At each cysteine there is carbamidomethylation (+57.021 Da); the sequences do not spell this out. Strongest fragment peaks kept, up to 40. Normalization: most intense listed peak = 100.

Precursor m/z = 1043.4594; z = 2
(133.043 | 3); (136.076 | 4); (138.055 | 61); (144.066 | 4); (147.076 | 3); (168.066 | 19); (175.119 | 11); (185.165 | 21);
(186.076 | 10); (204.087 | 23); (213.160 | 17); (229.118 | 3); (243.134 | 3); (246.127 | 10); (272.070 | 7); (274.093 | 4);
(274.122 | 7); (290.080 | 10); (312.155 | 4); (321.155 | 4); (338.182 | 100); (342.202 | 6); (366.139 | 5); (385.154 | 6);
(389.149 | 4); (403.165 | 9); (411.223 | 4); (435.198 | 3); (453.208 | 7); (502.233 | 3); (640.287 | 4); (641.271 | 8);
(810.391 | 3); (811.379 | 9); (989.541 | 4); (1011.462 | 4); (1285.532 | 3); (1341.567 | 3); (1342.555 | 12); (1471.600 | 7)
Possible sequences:
- LVECLEGNCAEGLGMN(+0.98)YR (prob. 99%)
Modifications: deamidation on N16
Calculated monoisotopic mass: 2084.8965 Da
Mass error: +3.7 ppm
Taxon: Equus caballus
Precursor neutral mass: 2084.904 Da
Order not fixed by the main ion series: L1-V2, N8-C9, A10-E11, G12-L13, G14-M15
Peak labels: 133.04 [immonium C(cam)], 136.08 [immonium Y], 175.12 [y1+], 185.17 [a2+], 213.16 [b2+], 229.12 [int. VE], 243.13 [int. LE], 246.13 [int. CL-CO], 272.07 [int. EC-H2O], 274.12 [int. CL], 290.08 [int. EC], 321.16 [y2-NH3+], 338.18 [y2+], 342.20 [b3+], 385.15 [int. ECL-H2O], 389.15 [int. VEC], 403.17 [int. ECL], 435.20 [y3-H2O+], 453.21 [y3+], 502.23 [b4+], 641.27 [y5+], 811.38 [y7+], 1011.46 [y9+], 1285.53 [y11+], 1342.56 [y12+], 1471.60 [y13+]

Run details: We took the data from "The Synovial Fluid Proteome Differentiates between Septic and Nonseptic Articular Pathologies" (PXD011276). Sample: Equus caballus. The sample: material: synovial fluid; health: osteoarthritis; extract: ProteoMiner low-abundance protein enrichment, on-bead tryptic digest. Peptides were generated by digestion with trypsin. Measured on Q Exactive.